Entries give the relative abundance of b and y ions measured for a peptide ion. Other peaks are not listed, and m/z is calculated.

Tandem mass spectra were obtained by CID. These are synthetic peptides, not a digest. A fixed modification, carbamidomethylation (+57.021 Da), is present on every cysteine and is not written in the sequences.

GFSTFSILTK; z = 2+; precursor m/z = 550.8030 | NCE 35
'205.097': 243 "b2"
'248.160': 162 "y2"
'292.129': 135 "b3"
'361.245': 162 "y3"
'393.177': 81 "b4"
'448.758': 108 "y8 2+"
'474.329': 135 "y4"
'522.292': 595 "y9 2+"
'540.245': 135 "b5"
'561.361': 432 "y5"
'627.277': 81 "b6"
'708.429': 514 "y6"
'740.361': 81 "b7"
'809.477': 297 "y7"
'853.445': 135 "b8"
'896.509': 1000 "y8"
'954.493': 108 "b9"

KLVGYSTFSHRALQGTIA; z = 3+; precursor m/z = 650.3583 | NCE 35
'203.139': 34 "y2"
'448.747': 11 "b8 2+"
'489.267': 34 "y5"
'527.294': 23 "y10 2+"
'561.340': 69 "b5"
'602.351': 23 "y6"
'638.844': 103 "b11 2+"
'673.388': 11 "y7"
'674.362': 34 "b12 2+"
'730.904': 195 "b13 2+"
'749.419': 11 "b7"
'776.399': 23 "y14 2+"
'794.933': 276 "b14 2+"
'804.910': 92 "y15 2+"
'823.444': 103 "b15 2+"
'829.489': 34 "y8"
'854.444': 287 "y16 2+"
'873.968': 1000 "b16 2+"
'910.986': 506 "y17 2+"
'930.510': 103 "b17 2+"
'966.548': 11 "y9"
'983.520': 11 "b9"

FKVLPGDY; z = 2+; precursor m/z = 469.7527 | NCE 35
'182.081': 130 "y1"
'276.171': 100 "b2"
'297.108': 20 "y2"
'354.130': 40 "y3"
'375.239': 20 "b3"
'379.216': 70 "b7 2+"
'396.219': 40 "y7 2+"
'451.182': 1000 "y4"
'488.323': 700 "b4"
'564.266': 40 "y5"
'585.376': 30 "b5"
'642.397': 30 "b6"
'663.335': 90 "y6"
'757.424': 260 "b7"
'791.430': 40 "y7"

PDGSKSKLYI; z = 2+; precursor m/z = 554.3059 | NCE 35
'213.087': 90 "b2"
'270.108': 20 "b3"
'295.165': 190 "y2"
'357.140': 30 "b4"
'407.227': 40 "b8 2+"
'408.249': 20 "y3"
'448.266': 300 "y8 2+"
'485.235': 50 "b5"
'488.759': 1000 "b9 2+"
'505.779': 160 "y9 2+"
'536.344': 210 "y4"
'572.267': 10 "b6"
'623.376': 90 "y5"
'700.362': 80 "b7"
'751.471': 40 "y6"
'813.446': 180 "b8"
'838.503': 20 "y7"
'895.525': 170 "y8"
'976.510': 30 "b9"
'1010.552': 40 "y9"

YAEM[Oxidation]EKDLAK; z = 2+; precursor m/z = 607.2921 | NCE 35
'218.150': 200 "y2"
'235.108': 400 "b2"
'331.234': 970 "y3"
'364.150': 200 "b3"
'384.665': 40 "b6 2+"
'425.721': 160 "y7 2+"
'442.179': 40 "b7 2+"
'446.261': 270 "y4"
'490.242': 810 "y8 2+"
'498.721': 70 "b8 2+"
'511.186': 180 "b4"
'525.760': 1000 "y9 2+"
'534.239': 30 "b9 2+"
'574.356': 770 "y5"
'640.228': 150 "b5"
'703.398': 320 "y6"
'768.323': 200 "b6"
'850.434': 370 "y7"
'883.350': 840 "b7"
'979.477': 350 "y8"
'996.434': 330 "b8"
'1050.514': 70 "y9"
'1067.471': 640 "b9"

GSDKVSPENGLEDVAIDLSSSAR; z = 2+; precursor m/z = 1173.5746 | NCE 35
'487.251': 169 "b5"
'507.252': 92 "y5"
'542.767': 77 "b11 2+"
'567.293': 31 "y11 2+"
'574.283': 154 "b6"
'607.288': 31 "b12 2+"
'620.336': 415 "y6"
'631.815': 138 "y12 2+"
'664.802': 46 "b13 2+"
'671.336': 62 "b7"
'688.357': 46 "y13 2+"
'714.336': 31 "b14 2+"
'716.868': 46 "y14 2+"
'735.363': 246 "y7"
'773.889': 46 "y15 2+"
'800.378': 185 "b8"
'806.397': 31 "b16 2+"
'838.410': 77 "y16 2+"
'848.447': 154 "y8"
'886.937': 62 "y17 2+"
'914.421': 123 "b9"
'919.484': 461 "y9"
'920.452': 200 "b18 2+"
'930.453': 138 "y18 2+"
'963.968': 46 "b19 2+"
'971.443': 123 "b10"
'979.987': 31 "y19 2+"
'1007.484': 154 "b20 2+"
'1018.553': 584 "y10"
'1044.034': 231 "y20 2+"
'1051.000': 46 "b21 2+"
'1084.527': 123 "b11"
'1086.519': 62 "b22 2+"
'1101.548': 185 "y21 2+"
'1133.580': 446 "y11"
'1145.064': 1000 "y22 2+"
'1213.570': 92 "b12"
'1262.622': 154 "y12"
'1328.596': 246 "b13"
'1375.706': 108 "y13"
'1427.665': 215 "b14"
'1432.728': 246 "y14"
'1498.702': 62 "b15"
'1546.771': 215 "y15"
'1611.786': 185 "b16"
'1726.813': 231 "b17"
'1772.866': 615 "y17"
'1859.898': 477 "y18"
'1958.967': 62 "y19"

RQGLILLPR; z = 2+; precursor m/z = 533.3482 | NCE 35
'175.119': 90 "y1"
'272.172': 150 "y2"
'284.682': 10 "b5 2+"
'285.167': 20 "b2"
'341.224': 10 "b6 2+"
'342.188': 10 "b3"
'385.256': 70 "y3"
'397.766': 20 "b7 2+"
'446.292': 50 "b8 2+"
'455.272': 50 "b4"
'498.340': 110 "y4"
'568.357': 130 "b5"
'611.424': 100 "y5"
'681.441': 330 "b6"
'724.508': 50 "y6"
'781.529': 320 "y7"
'794.525': 1000 "b7"
'891.577': 190 "b8"
'909.588': 620 "y8"

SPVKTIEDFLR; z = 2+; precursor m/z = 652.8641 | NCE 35
'284.160': 130 "b3"
'288.203': 10 "y2"
'412.255': 120 "b4"
'435.271': 310 "y3"
'511.287': 300 "y8 2+"
'513.303': 80 "b5"
'550.298': 140 "y4"
'560.822': 150 "y9 2+"
'565.808': 20 "b10 2+"
'609.348': 140 "y10 2+"
'626.387': 90 "b6"
'679.341': 180 "y5"
'755.430': 90 "b7"
'792.425': 300 "y6"
'870.457': 200 "b8"
'893.473': 1000 "y7"
'1017.525': 30 "b9"
'1021.568': 360 "y8"
'1120.636': 90 "y9"
'1130.609': 50 "b10"

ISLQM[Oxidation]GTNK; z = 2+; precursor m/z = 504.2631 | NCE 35
'147.113': 14 "y1"
'201.123': 232 "b2"
'261.156': 101 "y2"
'314.207': 29 "b3"
'347.663': 72 "y6 2+"
'362.203': 58 "y3"
'404.205': 1000 "y7 2+"
'419.225': 261 "y4"
'442.266': 130 "b4"
'447.721': 261 "y8 2+"
'566.260': 435 "y5"
'589.301': 87 "b5"
'646.323': 29 "b6"
'694.319': 493 "y6"
'747.371': 58 "b7"
'807.403': 638 "y7"
'861.413': 87 "b8"
'894.435': 435 "y8"

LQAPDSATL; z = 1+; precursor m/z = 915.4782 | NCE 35
'313.187': 20 "b3"
'410.240': 10 "b4"
'525.267': 80 "b5"
'603.298': 1000 "y6"
'612.299': 80 "b6"
'674.336': 840 "y7"
'683.336': 510 "b7"
'784.384': 420 "b8"
'802.394': 40 "y8"

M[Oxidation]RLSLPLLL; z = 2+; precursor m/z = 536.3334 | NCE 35
'245.186': 80 "y2"
'357.702': 10 "b6 2+"
'414.244': 80 "b7 2+"
'455.323': 230 "y4"
'470.786': 1000 "b8 2+"
'504.260': 30 "b4"
'568.407': 10 "y5"
'617.344': 220 "b5"
'827.481': 200 "b7"
'940.565': 30 "b8"

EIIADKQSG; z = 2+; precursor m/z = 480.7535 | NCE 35
'163.071': 146 "y2"
'243.134': 270 "b2"
'291.130': 34 "y3"
'303.148': 11 "y6 2+"
'356.218': 124 "b3"
'359.690': 551 "y7 2+"
'399.721': 22 "b7 2+"
'416.232': 22 "y8 2+"
'419.225': 562 "y4"
'427.255': 67 "b4"
'443.237': 214 "b8 2+"
'534.252': 540 "y5"
'542.282': 34 "b5"
'605.289': 1000 "y6"
'670.377': 22 "b6"
'718.373': 607 "y7"
'798.436': 124 "b7"
'831.457': 22 "y8"

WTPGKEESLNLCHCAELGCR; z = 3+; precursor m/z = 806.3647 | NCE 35
'392.171': 28 "y3"
'433.186': 28 "y7 2+"
'501.716': 56 "y8 2+"
'505.255': 83 "y4"
'570.303': 28 "b5"
'571.777': 28 "b10 2+"
'581.731': 28 "y9 2+"
'628.320': 28 "b11 2+"
'634.298': 56 "y5"
'638.273': 28 "y10 2+"
'695.295': 56 "y11 2+"
'699.346': 83 "b6"
'705.335': 222 "y6"
'708.335': 56 "b12 2+"
'751.837': 139 "y12 2+"
'776.864': 194 "b13 2+"
'795.353': 1000 "y13 2+"
'856.880': 28 "b14 2+"
'859.874': 56 "y14 2+"
'865.365': 83 "y7"
'915.421': 28 "b8"
'924.395': 167 "y15 2+"
'956.919': 56 "b16 2+"
'988.443': 83 "y16 2+"
'1002.424': 83 "y8"
'1013.461': 28 "b17 2+"
'1016.953': 111 "y17 2+"
'1065.480': 972 "y18 2+"
'1121.988': 56 "b19 2+"
'1162.455': 56 "y9"